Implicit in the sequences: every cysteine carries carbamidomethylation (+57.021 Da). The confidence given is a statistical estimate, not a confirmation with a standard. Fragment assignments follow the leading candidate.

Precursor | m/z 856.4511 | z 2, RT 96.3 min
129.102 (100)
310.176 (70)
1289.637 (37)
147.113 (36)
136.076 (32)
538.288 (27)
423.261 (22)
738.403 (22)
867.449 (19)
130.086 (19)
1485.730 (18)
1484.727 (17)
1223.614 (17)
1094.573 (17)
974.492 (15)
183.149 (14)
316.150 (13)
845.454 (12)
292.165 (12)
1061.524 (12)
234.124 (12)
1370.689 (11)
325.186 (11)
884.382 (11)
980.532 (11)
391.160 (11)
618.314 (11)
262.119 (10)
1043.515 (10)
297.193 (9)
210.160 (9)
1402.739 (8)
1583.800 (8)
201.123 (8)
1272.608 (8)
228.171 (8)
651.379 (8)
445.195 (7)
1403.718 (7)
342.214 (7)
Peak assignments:
y1-H2O 129.102
y1-NH3 130.086
imm(Y) 136.076
y1 147.113
int SI 201.123
b2-H2O 210.160
b2 228.171
int NF-CO 234.124
int NF 262.119
y2-H2O 292.165
y2 310.176
int SID 316.150
b3-NH3 325.186
b3 342.214
int NFE 391.160
y3 423.261
int ESID 445.195
y4 538.288
y5 651.379
y6 738.403
b7 845.454
y7 867.449
b8 974.492
y8 980.532
b9-H2O 1043.515
b9 1061.524
y9 1094.573
y10 1223.614
b11-NH3 1272.608
b11 1289.637
y11 1370.689
y12 1484.727
y12 iso1 1485.730
y13 1583.800
Candidates, best first:
1) KVNFENLESIDIYK 99%
PTMs: none; Formula: C78H122N18O25; Calculated monoisotopic mass: 1710.8829 Da; Precursor error: +2.8 ppm; Cleavages seen: 13 of 13; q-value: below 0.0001; Protein match: Recombination endonuclease VII (HCBAA847_2197, A0AAI8MQW9); Protein positions: 46-59; Measured neutral mass: 1710.888 Da; Order not shown by the fragments: none

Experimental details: The analysed material came from Helicobacter cinaedi CCUG 18818 = ATCC BAA-847. Sample conditions: strain: ATCC BAA-847. The protease here was trypsin. The experiment used Q Exactive HF as its mass spectrometer.